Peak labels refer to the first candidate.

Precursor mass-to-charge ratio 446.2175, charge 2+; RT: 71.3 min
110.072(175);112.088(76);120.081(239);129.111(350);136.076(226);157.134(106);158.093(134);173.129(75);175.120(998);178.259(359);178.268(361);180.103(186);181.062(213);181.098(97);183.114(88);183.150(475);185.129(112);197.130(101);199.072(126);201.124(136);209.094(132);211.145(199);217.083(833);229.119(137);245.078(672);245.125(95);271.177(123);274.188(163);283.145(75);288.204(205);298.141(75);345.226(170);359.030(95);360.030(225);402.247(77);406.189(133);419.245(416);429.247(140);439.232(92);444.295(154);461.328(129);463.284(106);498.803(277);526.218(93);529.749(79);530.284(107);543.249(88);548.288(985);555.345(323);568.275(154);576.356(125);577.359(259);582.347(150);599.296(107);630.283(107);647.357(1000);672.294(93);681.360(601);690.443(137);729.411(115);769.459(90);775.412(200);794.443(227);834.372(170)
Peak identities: 112.088 (imm. R-NH3), 158.093 (y1-NH3), 175.120 (y1), 217.083 (a2), 245.078 (b2), 271.177 (y2-NH3), 288.204 (y2), 419.245 (y3), 548.288 (y4), 647.357 (y5)
Best match: DEVEMLR (0.98)
Mods: none | Chemical formula: C36H62N10O14S | Intensity explained: 37% | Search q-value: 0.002 | Precursor neutral mass: 890.420 Da
Likely interfering peptide: IM(ox)QLGFSHAC(cam)R (3+, m/z 445.88): 406.189 (y3), 543.249 (y4), 630.283 (y5), 834.372 (y7)

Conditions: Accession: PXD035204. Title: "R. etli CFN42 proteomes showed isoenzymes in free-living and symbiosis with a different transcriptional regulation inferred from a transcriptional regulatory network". Organism(s): Rhizobium etli CFN 42. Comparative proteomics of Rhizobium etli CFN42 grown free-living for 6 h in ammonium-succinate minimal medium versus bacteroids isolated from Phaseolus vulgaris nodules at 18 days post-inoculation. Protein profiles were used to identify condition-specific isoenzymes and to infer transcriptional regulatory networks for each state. Sample details: strain: CFN42; material: bacteroids from root nodules; setting: symbiosis with Phaseolus vulgaris; time: 18 days post-inoculation. Digestion: trypsin. Spectra were acquired by HCD fragmentation; the instrument was LTQ.